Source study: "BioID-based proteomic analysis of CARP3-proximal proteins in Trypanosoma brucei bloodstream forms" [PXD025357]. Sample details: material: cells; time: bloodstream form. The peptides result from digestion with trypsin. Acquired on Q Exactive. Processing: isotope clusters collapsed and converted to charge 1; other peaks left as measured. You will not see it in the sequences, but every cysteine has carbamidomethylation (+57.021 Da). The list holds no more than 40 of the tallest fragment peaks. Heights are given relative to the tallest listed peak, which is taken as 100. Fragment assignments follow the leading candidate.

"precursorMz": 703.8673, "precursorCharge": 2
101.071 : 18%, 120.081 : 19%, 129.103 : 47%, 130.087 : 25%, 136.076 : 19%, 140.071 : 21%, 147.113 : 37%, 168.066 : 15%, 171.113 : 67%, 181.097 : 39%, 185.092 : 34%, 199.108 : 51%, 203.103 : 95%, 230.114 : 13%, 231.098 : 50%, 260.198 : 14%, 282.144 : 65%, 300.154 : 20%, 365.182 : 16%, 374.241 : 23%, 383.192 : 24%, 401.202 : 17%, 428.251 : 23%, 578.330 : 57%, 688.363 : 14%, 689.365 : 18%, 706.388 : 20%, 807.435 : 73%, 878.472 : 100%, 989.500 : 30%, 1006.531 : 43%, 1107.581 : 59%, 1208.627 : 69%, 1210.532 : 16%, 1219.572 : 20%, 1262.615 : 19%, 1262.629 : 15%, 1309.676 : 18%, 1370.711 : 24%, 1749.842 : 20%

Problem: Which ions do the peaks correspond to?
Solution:
147.113 y1 +K
260.198 y2 +I
374.241 y3 +N
578.330 y5 +GF
706.388 y6 +Q
807.435 y7 +T
878.472 y8 +A
1006.531 y9 +Q
1107.581 y10 +T
1208.627 y11 +T
1309.676 y12 +T
199.108 b2 +PT
300.154 b3 +T
401.202 b4 +T
129.103 y1-H2O
130.087 y1-NH3
689.365 y6-NH3
989.500 y9-NH3
181.097 b2-H2O
282.144 b3-H2O
383.192 b4-H2O
171.113 a2
185.092 int(TT-H2O)
203.103 int(TT)
230.114 int(TQ)
101.071 imm(Q)
120.081 imm(F)

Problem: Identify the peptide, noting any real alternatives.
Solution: {"PTTTQATQGFNIK": 0.99}

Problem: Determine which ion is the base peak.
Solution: m/z 878.472 is identified as y8, representing the last 8 residues (ATQGFNIK), charge 1+.